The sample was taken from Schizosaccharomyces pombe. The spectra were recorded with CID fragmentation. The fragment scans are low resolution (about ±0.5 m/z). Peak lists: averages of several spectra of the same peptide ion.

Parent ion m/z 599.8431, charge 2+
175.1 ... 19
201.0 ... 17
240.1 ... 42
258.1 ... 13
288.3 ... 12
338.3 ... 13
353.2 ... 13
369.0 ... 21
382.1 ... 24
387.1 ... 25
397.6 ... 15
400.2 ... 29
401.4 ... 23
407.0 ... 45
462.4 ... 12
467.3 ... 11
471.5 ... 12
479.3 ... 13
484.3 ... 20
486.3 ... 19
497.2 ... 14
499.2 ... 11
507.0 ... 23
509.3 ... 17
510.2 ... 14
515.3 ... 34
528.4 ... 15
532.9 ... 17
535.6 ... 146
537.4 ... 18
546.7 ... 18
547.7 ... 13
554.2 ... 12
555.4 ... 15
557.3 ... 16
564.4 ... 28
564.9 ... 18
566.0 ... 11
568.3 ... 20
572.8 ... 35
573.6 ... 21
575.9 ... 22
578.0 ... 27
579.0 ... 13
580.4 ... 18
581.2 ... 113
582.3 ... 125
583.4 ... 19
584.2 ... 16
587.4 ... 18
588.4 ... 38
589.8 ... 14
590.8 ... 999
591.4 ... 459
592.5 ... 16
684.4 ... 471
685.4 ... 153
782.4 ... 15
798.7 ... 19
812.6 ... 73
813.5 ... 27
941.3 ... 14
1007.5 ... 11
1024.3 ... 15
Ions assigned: 684.4 y6, 812.6 y7, 407.0 y7(2+), 507.0 y9(2+), 535.6 y10(2+), 387.1 b4, 515.3 b5, 240.1 b3-H2O, 369.0 b4-H2O, 590.8 precursor-H2O(2+), 685.4 y6 isotope, 813.5 y7 isotope
Likeliest peptide: EGAEKPSVLIR
Estimated confidence: 0.99
Calculated mass: 1197.6717 Da
Explained intensity: 57%
Bonds covered: 4 of 10
Source protein: C-22 sterol desaturase ERG5 (erg5, O13820)
Protein positions: 294-304
Order not shown by the fragments: A3-E4, P6-R11